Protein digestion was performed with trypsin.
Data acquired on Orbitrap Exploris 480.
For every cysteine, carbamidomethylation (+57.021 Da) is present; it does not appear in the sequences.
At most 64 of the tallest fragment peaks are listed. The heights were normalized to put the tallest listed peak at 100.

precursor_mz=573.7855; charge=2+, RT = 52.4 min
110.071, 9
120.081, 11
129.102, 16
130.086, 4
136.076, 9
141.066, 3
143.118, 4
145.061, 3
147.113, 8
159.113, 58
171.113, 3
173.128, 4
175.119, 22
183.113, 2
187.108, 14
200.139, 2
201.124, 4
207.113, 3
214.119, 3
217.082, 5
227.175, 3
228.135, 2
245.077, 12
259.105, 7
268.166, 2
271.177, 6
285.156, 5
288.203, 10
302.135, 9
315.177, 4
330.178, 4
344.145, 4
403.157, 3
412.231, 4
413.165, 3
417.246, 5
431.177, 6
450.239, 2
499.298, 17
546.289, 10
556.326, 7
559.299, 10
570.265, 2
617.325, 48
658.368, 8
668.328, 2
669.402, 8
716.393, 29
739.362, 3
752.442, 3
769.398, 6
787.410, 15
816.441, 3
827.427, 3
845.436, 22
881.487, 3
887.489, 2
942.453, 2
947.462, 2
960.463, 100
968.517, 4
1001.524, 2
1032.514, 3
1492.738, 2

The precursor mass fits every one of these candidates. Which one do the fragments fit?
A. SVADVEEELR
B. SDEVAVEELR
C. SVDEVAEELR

Option C. The b and y ion matches total 6 for A, 6 for B and 11 for C.

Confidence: almost certain, 99%
Peaks accounted for: 960.463 [y8] | 159.113 [a2] | 617.325 [y5] | 716.393 [y6] | 175.119 [y1] | 845.436 [y7] | 187.108 [b2] | 245.077 [int DE] | 288.203 [y2] | 546.289 [y4] | 302.135 [b3] | 271.177 [y2-NH3] | 431.177 [b4] | 417.246 [y3] | 217.082 [int DE-CO] | 143.118 [int VA-CO] | 344.145 [int VDE] | 827.427 [y7-H2O] | 171.113 [int VA] | 413.165 [b4-H2O] | 942.453 [y8-H2O]